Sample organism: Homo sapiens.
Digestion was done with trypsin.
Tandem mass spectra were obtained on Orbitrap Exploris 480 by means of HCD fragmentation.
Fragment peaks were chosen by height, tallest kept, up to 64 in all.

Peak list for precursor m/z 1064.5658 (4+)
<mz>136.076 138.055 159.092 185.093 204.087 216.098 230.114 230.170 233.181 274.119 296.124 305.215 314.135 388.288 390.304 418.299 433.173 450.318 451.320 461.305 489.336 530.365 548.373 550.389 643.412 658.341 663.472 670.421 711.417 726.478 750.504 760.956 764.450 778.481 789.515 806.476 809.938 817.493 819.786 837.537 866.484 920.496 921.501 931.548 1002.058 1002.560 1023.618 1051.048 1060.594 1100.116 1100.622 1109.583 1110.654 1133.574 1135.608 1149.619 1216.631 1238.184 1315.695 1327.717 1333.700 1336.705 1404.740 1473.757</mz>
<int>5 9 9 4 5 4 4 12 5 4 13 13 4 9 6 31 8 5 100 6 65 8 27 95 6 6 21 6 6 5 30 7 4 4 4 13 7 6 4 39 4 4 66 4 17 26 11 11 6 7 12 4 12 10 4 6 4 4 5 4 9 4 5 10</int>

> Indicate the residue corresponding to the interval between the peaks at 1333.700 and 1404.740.
A difference of 71.040 is observed; it matches alanine (A), residue mass 71.037.

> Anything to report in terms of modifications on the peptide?
Yes. Present: a TMTpro tag on the N-terminus, phosphorylation on S12, a TMTpro tag on K14 and a TMTpro tag on K32.

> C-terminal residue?
K = lysine.

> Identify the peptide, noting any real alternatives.
- (+304.21)-LAPGYDPDTVAS(+79.97)PK(+304.21)PVSSTVSGTTQSWSSLVK(+304.21), 0.98

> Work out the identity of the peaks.
* 451.320 = y1 +K(+304.21)
* 550.389 = y2 +V
* 663.472 = y3 +L
* 750.504 = y4 +S
* 837.537 = y5 +S
* 1023.618 = y6 +W
* 1110.654 = y7 +S
* 418.299 = b1 +(+304.21)-L
* 489.336 = b2 +A
* 643.412 = b4 +PG
* 806.476 = b5 +Y
* 921.501 = b6 +D
* 1133.574 = b8 +PD
* 1333.700 = b10 +TV
* 1404.740 = b11 +A
* 1051.048 = b14^2 +S(+79.97)PK(+304.21)
* 1315.695 = b10-18
* 1473.757 = b12-98
* 1002.058 = b14-98^2
* 1100.116 = b16-98^2
* 390.304 = a1
* 778.481 = a5
* 216.098 = int. QS
* 230.114 = int. TQ
* 274.119 = int. SW
* 296.124 = int. PDT-18
* 314.135 = int. PDT
* 433.173 = int. PGYD
* 530.365 = int. PK(+304.21)
* 136.076 = imm(Y)
* 159.092 = imm(W)
* 305.215 = intact tag
* 1002.560 = b14-98^2 M+1
* 1100.622 = b16-98^2 M+1

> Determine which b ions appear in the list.
b1, b2, b4, b5, b6, b8, b10, b11 and b14.

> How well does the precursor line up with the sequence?
The error is +1.4 ppm relative to the theoretical m/z of 1064.5643.